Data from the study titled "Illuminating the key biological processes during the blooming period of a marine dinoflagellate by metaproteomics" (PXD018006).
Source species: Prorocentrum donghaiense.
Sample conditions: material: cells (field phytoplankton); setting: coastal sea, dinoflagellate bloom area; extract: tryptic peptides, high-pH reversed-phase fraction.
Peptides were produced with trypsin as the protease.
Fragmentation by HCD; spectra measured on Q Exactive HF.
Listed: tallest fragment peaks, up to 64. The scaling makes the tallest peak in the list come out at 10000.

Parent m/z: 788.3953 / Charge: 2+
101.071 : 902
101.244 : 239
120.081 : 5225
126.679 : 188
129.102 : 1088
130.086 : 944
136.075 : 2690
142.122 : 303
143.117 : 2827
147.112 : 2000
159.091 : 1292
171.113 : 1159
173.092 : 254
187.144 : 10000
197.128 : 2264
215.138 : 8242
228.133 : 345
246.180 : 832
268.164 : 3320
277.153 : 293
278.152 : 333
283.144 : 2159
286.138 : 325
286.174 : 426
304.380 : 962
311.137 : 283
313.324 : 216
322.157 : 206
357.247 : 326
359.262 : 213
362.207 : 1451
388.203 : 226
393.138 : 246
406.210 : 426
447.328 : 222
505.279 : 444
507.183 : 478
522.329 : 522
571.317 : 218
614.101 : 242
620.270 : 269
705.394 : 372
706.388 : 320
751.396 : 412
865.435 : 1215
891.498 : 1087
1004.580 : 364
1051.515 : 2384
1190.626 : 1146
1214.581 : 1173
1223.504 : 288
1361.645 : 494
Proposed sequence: TLFYWNNDYIVK [99%]
PTMs: none
Formula: C77H106N16O20
Monoisotopic mass: 1574.7769 Da
Mass error: -0.6 ppm
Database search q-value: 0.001
Observed mass: 1574.776 Da
Order not shown by the fragments: T1-L2, N7-D8
Fragment assignments:
* 147.112 = y1
* 246.180 = y2
* 359.262 = y3
* 522.329 = y4
* 751.396 = y6
* 865.435 = y7
* 1051.515 = y8
* 1214.581 = y9
* 1361.645 = y10
* 215.138 = b2
* 362.207 = b3
* 129.102 = y1-H2O
* 130.086 = y1-NH3
* 197.128 = b2-H2O
* 187.144 = a2
* 277.153 = int(YI)
* 283.144 = int(FY-CO)
* 311.137 = int(FY)
* 393.138 = int(NDY)
* 507.183 = int(NNDY)
* 120.081 = imm(F)
* 136.075 = imm(Y)
* 159.091 = imm(W)